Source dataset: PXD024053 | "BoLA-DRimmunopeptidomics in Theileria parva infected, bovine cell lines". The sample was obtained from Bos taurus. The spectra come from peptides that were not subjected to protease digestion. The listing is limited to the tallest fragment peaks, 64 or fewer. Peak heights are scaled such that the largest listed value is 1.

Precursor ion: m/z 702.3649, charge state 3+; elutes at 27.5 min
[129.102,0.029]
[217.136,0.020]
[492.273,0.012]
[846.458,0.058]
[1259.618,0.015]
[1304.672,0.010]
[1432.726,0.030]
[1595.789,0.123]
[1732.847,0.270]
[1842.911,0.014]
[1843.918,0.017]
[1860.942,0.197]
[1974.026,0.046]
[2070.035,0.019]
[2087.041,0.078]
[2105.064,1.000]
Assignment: MIKHYQKQSDGLCRRLE
Certainty: probable
Could also be: none
Mods: none
Elemental formula: C89H149N29O26S2
Calculated mass: 2104.0670 Da
Explained intensity: 93%
Bonds covered: 7 of 16
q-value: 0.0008
Neutral mass: 2104.073 Da
Assignments: 2105.064 [prec]; 1732.847 [y14]; 1860.942 [y15]; 1595.789 [y13]; 846.458 [y7]; 1974.026 [y16]; 1432.726 [y12]; 217.136 [a2]; 1843.918 [y15-NH3]; 1259.618 [b10]; 492.273 [b4-H2O]; 1304.672 [y11]